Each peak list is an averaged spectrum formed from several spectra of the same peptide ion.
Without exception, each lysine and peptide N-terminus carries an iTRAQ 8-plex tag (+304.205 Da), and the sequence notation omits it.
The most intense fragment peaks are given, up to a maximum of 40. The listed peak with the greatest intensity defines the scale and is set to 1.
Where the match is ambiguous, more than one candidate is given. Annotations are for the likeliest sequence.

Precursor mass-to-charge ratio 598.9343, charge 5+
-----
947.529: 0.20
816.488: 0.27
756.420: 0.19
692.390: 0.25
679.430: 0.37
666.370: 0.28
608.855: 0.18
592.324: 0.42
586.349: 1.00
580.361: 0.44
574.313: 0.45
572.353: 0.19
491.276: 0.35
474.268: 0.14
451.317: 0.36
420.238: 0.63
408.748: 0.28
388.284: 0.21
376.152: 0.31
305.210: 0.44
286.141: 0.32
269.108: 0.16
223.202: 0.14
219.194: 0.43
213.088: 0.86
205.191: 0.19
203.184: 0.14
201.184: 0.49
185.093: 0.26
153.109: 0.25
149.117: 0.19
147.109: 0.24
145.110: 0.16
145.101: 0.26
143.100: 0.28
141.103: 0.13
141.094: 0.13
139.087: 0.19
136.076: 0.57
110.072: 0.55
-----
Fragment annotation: y1 +K (451.317), y2 +E (580.361), y3 +V (679.430), y4 +H (816.488), y4²⁺ (408.748), y5 +M (947.529), y5²⁺ (474.268), y8²⁺ +GLV (608.855), y9²⁺ +D (666.370), b1 +D (420.238), b2 +A (491.276), b3 +T (592.324), b5²⁺ +FK (586.349), b7²⁺ +PD (692.390), b3-H2O (574.313), internal-PD-CO (185.093), internal-PD (213.088), internal-MH (269.108), internal-LDG (286.141), internal-PDY (376.152), immonium H (110.072), immonium Y (136.076), whole tag (305.210)
Putative peptide: DATFKPDYLDGLVMHVEK
Match confidence: very high
Competing matches: none
Calculated mass: 2989.6351 Da
Share of listed intensity explained: 70%
Bonds covered: 12 of 17
Protein's organism: Escherichia coli
Residues the ladder does not order: F4-K5, P6-D7, Y8-L9, G11-V13

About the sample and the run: Origin (species): Escherichia coli. Fragmentation mode: HCD.